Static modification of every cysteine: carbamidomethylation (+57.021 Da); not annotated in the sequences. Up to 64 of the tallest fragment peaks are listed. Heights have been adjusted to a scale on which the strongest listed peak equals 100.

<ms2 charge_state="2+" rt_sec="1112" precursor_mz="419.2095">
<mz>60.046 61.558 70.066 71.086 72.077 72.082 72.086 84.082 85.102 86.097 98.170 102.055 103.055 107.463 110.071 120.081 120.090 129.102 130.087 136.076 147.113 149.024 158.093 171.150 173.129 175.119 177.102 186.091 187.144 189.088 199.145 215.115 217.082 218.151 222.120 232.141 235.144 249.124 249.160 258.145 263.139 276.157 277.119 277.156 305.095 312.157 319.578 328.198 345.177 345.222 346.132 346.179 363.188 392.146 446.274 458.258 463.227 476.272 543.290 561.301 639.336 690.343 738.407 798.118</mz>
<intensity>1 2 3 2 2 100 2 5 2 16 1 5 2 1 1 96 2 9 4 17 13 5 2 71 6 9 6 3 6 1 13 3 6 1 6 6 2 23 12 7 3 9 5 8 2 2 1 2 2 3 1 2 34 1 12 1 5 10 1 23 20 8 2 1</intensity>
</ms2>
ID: FEDTIGR, probability 99%
Chemical formula: C36H56N10O13; Monoisotopic mass: 836.4028 Da; Precursor error: +1.9 ppm; Intensity explained: 34%; Protein: Uncharacterized protein (SMACR_08935, A0A8S8ZPW9); Position in protein: 230-236; Protein's organism: Sordaria macrospora; Precursor neutral mass: 836.404 Da
Identified fragments:
86.097	immonium L/I
102.055	immonium E
120.081	immonium F
158.093	y1-NH3
175.119	y1
215.115	y2-NH3
232.141	y2
249.124	a2
277.119	b2
328.198	y3-NH3
345.222	y3
392.146	b3
446.274	y4
543.290	y5-H2O
561.301	y5
690.343	y6
Another precursor seems to contribute: VVYLSEK (2+), giving y1 147.113, b2 199.145, y2 276.157, y3 363.188, y4 476.272, y5 639.336, y6 738.407

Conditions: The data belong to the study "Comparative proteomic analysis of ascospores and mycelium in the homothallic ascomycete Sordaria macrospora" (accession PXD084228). The sample analysed here came from Sordaria macrospora. Mycelium (liquid SWG, 4 days) or ascospores (solid SWG, 9-12 days) ground in liquid nitrogen, lysed; 12% SDS-PAGE lanes cut into 6 slices, in-gel digestion, C18 STAGE tips; nanoLC C18 on Q Exactive HF, data-dependent top-10 HCD. Experimental condition: genotype: wild type; medium: SWG medium. Protease for the digest: trypsin. Fragmentation by HCD; spectra measured on Q Exactive HF.